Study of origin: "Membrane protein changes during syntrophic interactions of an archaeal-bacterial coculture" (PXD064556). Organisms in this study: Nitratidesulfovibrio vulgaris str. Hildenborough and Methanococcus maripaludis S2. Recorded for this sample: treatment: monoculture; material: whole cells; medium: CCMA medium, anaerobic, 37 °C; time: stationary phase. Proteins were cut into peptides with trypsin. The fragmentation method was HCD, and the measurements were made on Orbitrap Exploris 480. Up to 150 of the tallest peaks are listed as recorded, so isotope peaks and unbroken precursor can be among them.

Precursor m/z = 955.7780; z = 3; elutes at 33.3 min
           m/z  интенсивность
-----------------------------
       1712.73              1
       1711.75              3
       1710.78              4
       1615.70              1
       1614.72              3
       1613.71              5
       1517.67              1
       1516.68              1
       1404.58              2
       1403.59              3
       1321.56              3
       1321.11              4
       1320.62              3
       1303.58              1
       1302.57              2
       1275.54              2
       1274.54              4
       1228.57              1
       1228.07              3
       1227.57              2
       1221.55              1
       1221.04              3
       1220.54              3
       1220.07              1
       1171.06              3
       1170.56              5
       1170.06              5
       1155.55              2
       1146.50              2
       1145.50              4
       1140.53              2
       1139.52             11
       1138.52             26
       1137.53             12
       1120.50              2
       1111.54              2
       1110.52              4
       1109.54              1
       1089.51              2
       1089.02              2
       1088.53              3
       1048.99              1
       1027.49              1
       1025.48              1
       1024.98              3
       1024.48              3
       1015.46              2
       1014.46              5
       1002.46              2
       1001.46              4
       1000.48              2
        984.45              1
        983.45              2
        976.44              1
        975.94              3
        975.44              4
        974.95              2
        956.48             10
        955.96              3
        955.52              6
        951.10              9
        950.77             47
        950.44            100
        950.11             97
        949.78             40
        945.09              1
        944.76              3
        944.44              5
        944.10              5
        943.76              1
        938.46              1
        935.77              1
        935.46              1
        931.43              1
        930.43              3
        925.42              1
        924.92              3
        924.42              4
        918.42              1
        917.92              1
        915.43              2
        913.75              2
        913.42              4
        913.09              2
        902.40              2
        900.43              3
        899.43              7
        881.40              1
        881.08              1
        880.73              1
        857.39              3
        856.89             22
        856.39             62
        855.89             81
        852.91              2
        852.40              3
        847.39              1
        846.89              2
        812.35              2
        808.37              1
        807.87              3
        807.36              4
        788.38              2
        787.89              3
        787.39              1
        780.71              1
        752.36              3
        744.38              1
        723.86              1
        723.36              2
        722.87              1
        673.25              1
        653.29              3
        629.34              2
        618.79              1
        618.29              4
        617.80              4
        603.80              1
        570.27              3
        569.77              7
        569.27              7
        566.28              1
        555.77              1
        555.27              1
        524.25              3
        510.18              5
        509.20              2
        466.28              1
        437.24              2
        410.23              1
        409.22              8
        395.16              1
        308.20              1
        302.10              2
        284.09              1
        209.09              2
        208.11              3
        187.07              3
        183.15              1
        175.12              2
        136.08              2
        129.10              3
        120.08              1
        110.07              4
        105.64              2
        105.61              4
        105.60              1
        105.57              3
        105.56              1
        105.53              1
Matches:
1. QPGEDYKTVHPPLEEMDFVEDYAR, probability 0.99
Modified residues: none | Molecular formula: C127H185N31O43S | Mass error: +5.5 ppm | Cleavages seen: 20 of 23 | Neutral mass: 2864.312 Da | Order taken from the database: G3-E4, T8-V9, Y22-A23
Peak labels: 950.44 [prec-NH3³⁺ M+1] | 950.11 [prec-NH3³⁺] | 855.89 [y14²⁺] | 856.39 [y14²⁺ M+1] | 950.77 [prec-NH3³⁺ M+2] | 949.78 [prec-H2O³⁺] | 1138.52 [b10-NH3] | 856.89 [y14²⁺ M+2] | 1137.53 [b10-H2O] | 1139.52 [b10-NH3 M+1] | 951.10 [prec-NH3³⁺ M+3] | 409.22 [y3] | 899.43 [y7] | 569.77 [b10-NH3²⁺] | 569.27 [b10-H2O²⁺] | 1170.56 [y19²⁺ M+1] | 1613.71 [y13] | 1014.46 [y8] | 1170.06 [y19²⁺] | 510.18 [b5-NH3] | 975.44 [b17-NH3²⁺] | 1001.46 [b9-NH3] | 1710.78 [y14] | 807.36 [y13²⁺] | 110.07 [H immonium] | 1145.50 [y9] | 913.42 [y23³⁺ M+1] | 1274.54 [y10] | 617.80 [b11-H2O²⁺] | 924.42 [y15²⁺] | 618.29 [b11-H2O²⁺ M+1] | 1088.53 [y18²⁺] | 653.29 [y5] | 857.39 [y14²⁺ M+3] | 208.11 [b2-H2O] | 570.27 [b10-NH3²⁺ M+1] | 975.94 [b17-NH3²⁺ M+1] | 924.92 [y15²⁺ M+1] | 1024.48 [y17²⁺] | 1403.59 [y11] | 187.07 [int GE] | 1614.72 [y13 M+1] | 1221.04 [b21-NH3²⁺ M+1] | 852.40 [b15-NH3²⁺] | 1171.06 [y19²⁺ M+2] | 752.36 [y6] | 900.43 [y7 M+1] | 1220.54 [b21-NH3²⁺] | 787.89 [b14-NH3²⁺] | 807.87 [y13²⁺ M+1] | 524.25 [y4] | 1228.07 [y20²⁺ M+1] | 1024.98 [y17²⁺ M+1] | 1140.53 [b10-NH3 M+2] | 302.10 [int GED] | 913.09 [y23³⁺] | 723.36 [b13-NH3²⁺] | 852.91 [b15-NH3²⁺ M+1] | 1015.46 [y8 M+1] | 437.24 [int PPLE] | 175.12 [y1] | 1227.57 [y20²⁺] | 509.20 [b5-H2O] | 209.09 [b2-NH3] | 1275.54 [y10 M+1] | 1155.55 [b10] | 1146.50 [y9 M+1] | 1000.48 [b9-H2O] | 902.40 [b8-NH3] | 913.75 [y23³⁺ M+2] | 846.89 [y14-H2O²⁺] | 974.95 [b17-H2O²⁺] | 136.08 [Y immonium] | 566.28 [int PPLEE] | 466.28 [int KTVH] | 1516.68 [y12] | 1025.48 [y17²⁺ M+2] | 1228.57 [y20²⁺ M+2] | 925.42 [y15²⁺ M+2] | 787.39 [b14-H2O²⁺] | 880.73 [y22³⁺] | 410.23 [y3 M+1] | 722.87 [b13-H2O²⁺] | 881.08 [y22³⁺ M+1] | 284.09 [int GED-H2O] | 881.40 [y22³⁺ M+2] | 723.86 [b13-NH3²⁺ M+1] | 847.39 [y14-H2O²⁺ M+1] | 917.92 [b16-NH3²⁺] | 673.25 [b6-NH3] | 120.08 [F immonium] | 918.42 [b16-NH3²⁺ M+1] | 808.37 [y13²⁺ M+2] | 976.44 [b17-NH3²⁺ M+2] | 618.79 [b11-H2O²⁺ M+2] | 308.20 [int PPL] | 395.16 [b4-NH3] | 1517.67 [y12 M+1]